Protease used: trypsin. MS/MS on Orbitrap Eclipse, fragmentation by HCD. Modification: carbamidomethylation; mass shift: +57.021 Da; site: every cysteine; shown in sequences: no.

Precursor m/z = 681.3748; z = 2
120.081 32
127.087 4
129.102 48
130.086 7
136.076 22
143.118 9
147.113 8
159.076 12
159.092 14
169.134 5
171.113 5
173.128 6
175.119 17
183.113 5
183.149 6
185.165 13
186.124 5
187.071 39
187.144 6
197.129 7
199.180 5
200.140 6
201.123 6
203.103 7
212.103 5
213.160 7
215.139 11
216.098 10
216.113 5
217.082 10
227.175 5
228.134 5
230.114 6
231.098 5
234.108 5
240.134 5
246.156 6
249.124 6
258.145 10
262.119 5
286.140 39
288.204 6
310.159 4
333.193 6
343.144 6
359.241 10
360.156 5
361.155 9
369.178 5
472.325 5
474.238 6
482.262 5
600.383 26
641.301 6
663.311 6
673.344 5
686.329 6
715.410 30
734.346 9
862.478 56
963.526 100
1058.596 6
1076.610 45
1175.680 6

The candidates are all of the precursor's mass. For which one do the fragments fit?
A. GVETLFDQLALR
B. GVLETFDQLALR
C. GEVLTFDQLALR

Candidate C: GEVLTFDQLALR.

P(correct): 99%
Ions assigned:
120.08  imm F
159.08  a2
175.12  y1
185.17  internal-VL-CO
187.07  b2
187.14  internal-LT-CO
197.13  internal-LT-H2O
213.16  internal-VL
215.14  internal-LT
249.12  internal-TF
258.15  a3
286.14  b3
288.20  y2
359.24  y3
472.33  y4
482.26  y8^2
600.38  y5
715.41  y6
862.48  y7
963.53  y8
1058.60  y9-H2O
1076.61  y9
1175.68  y10